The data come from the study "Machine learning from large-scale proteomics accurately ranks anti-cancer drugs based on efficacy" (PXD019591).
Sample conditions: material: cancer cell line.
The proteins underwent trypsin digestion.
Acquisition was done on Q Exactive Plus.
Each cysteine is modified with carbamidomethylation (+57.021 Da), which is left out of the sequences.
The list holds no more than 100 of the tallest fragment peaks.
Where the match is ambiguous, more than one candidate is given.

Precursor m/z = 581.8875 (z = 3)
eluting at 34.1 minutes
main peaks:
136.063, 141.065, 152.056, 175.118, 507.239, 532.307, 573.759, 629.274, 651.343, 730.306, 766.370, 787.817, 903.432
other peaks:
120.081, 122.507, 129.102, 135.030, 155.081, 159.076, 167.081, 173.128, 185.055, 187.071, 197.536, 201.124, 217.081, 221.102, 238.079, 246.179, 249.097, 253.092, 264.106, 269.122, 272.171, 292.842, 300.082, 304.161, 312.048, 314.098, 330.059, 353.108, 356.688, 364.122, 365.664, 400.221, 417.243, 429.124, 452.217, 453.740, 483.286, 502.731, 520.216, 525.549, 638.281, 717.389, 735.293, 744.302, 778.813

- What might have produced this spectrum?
  ADS(+79.97)DEDQHDAYLER - 0.99

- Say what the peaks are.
  159.076 -> a2; 175.118 -> y1; 187.071 -> b2; 253.092 -> int(HD); 304.161 -> y2; 400.221 -> y3-17; 417.243 -> y3; 452.217 -> y7(2+); 507.239 -> y8-18(2+); 573.759 -> y9(2+); 629.274 -> y10-18(2+); 638.281 -> y10(2+); 651.343 -> y5; 730.306 -> y12-98(2+); 766.370 -> y6; 787.817 -> y13-98(2+); 903.432 -> y7

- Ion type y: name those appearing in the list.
  y1, y2, y3, y5, y6, y7, y9 and y10.

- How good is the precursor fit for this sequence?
  We calculate m/z 581.8880, so the error is -0.8 ppm.